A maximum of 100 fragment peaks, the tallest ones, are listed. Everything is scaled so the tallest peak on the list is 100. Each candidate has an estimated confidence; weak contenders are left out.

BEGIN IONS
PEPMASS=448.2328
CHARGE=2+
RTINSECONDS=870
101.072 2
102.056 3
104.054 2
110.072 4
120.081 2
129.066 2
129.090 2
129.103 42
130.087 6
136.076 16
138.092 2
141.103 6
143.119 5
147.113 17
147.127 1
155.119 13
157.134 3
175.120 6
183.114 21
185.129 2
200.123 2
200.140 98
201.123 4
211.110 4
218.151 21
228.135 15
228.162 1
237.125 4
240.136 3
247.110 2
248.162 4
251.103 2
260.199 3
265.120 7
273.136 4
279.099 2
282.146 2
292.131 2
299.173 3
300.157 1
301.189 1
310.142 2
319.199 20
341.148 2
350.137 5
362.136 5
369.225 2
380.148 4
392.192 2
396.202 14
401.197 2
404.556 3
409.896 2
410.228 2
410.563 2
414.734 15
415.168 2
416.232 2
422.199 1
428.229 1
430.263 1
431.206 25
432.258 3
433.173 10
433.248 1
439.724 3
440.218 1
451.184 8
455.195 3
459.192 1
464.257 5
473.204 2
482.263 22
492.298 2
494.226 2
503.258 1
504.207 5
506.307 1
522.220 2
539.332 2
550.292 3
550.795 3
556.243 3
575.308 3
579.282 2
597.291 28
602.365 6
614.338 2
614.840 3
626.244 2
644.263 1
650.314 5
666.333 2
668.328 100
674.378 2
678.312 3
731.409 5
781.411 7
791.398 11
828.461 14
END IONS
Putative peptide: NLADYTAK
Estimated confidence: secure
Modifications: none
Chemical formula: C39H62N10O14
Precursor error: +7.1 ppm
Bonds covered: 7 of 7
Ion assignments: 147.11 y1 +K, 218.15 y2 +A, 319.20 y3 +T, 482.26 y4 +Y, 597.29 y5 +D, 668.33 y6 +A, 781.41 y7 +L, 228.14 b2 +NL, 299.17 b3 +A, 678.31 b6 +DYT, 129.10 y1-H2O, 130.09 y1-NH3, 201.12 y2-NH3, 301.19 y3-H2O, 464.26 y4-H2O, 579.28 y5-H2O, 650.31 y6-H2O, 211.11 b2-NH3, 282.15 b3-NH3, 200.14 a2, 157.13 LA-CO internal, 185.13 LA internal, 237.13 YT-CO internal, 247.11 YT-H2O internal, 251.10 DY-CO internal, 265.12 YT internal, 279.10 DY internal, 300.16 LAD internal, 350.14 ADY internal, 362.14 DYT-H2O internal, 380.15 DYT internal, 451.18 ADYT internal, 136.08 imm Y

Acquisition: Species listed for the study: Nitratidesulfovibrio vulgaris str. Hildenborough and Methanococcus maripaludis S2. The sample: material: whole cells; medium: CCMA medium, anaerobic, 37 °C; time: stationary phase. Peptides were produced with trypsin as the protease. Spectra were acquired by HCD fragmentation; the instrument was Orbitrap Exploris 480.